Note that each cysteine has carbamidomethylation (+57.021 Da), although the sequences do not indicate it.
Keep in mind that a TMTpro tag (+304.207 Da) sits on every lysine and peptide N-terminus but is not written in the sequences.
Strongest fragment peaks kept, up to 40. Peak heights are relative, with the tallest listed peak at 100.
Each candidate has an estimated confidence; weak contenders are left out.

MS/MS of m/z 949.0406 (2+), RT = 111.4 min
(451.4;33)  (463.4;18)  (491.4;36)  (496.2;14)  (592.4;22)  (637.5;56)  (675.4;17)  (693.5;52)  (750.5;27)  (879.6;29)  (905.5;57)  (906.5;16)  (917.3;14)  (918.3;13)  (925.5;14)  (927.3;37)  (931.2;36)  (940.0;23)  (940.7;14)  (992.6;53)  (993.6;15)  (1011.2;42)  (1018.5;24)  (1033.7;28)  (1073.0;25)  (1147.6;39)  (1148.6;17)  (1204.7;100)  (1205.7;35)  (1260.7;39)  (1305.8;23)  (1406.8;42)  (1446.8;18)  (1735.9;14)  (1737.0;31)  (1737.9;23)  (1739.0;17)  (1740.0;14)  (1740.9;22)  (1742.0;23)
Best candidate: WTTPDIEIWK [high, 99%]
Modified residues: only the fixed ones; Calculated mass: 1896.0642 Da; Error: +1.3 ppm; Protein match: Teneurin transmembrane protein 3 (Tenm3, A0ABK0M886); Position in protein: 2385-2394; Order taken from the database: P4-D5
Assignments:
m/z 451.4: y(1)
m/z 463.4: a(1)
m/z 491.4: b(1)
m/z 592.4: b(2)
m/z 637.5: y(2)
m/z 675.4: b(3)-H2O
m/z 693.5: b(3)
m/z 750.5: y(3)
m/z 879.6: y(4)
m/z 905.5: b(5)
m/z 906.5: b(5) 13C
m/z 940.0: parent-H2O 2+
m/z 992.6: y(5)
m/z 993.6: y(5) 13C
m/z 1018.5: b(6)
m/z 1147.6: b(7)
m/z 1148.6: b(7) 13C
m/z 1204.7: y(7)
m/z 1205.7: y(7) 13C
m/z 1260.7: b(8)
m/z 1305.8: y(8)
m/z 1406.8: y(9)
m/z 1446.8: b(9)

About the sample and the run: Organism of origin: Rattus norvegicus. Recorded for this sample: material: neurointermediate lobe of pituitary; strain: Sprague Dawley; fraction: 12. Enzyme used for proteolysis: trypsin. Instrument: Orbitrap Fusion Lumos, CID. Fragment masses are of low resolution, good to about 0.5 m/z.